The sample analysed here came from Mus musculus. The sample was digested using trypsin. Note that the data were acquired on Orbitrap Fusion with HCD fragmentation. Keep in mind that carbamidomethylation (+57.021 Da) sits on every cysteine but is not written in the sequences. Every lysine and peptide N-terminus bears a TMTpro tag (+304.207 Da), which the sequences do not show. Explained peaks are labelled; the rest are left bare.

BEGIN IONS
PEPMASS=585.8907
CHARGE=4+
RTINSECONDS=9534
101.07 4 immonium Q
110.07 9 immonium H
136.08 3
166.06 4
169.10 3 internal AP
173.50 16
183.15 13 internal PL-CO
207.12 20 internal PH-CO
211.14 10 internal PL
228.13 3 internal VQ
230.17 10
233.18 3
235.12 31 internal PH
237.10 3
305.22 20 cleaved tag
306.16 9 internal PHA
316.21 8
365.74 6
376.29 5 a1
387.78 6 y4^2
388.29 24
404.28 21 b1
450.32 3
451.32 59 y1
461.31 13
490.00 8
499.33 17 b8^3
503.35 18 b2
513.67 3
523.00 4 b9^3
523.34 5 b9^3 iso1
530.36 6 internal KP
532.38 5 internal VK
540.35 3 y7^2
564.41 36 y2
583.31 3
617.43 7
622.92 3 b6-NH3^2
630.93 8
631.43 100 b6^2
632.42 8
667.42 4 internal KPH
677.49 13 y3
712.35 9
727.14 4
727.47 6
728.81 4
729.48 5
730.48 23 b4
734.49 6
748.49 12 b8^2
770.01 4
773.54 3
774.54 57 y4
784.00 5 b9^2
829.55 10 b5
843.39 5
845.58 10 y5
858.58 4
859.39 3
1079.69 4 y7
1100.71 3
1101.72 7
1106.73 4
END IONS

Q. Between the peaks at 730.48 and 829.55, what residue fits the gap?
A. A gap of 99.07 fits valine (V), residue mass 99.07.

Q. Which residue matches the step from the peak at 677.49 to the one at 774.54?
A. Subtraction gives 97.05, which matches the residue mass of proline (P) (97.05).

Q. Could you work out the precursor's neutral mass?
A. Using (m/z − 1.00728) × 4, the mass is 2339.534 Da.

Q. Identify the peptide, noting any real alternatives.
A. VVQVVKPHAPLIK (high, 99%)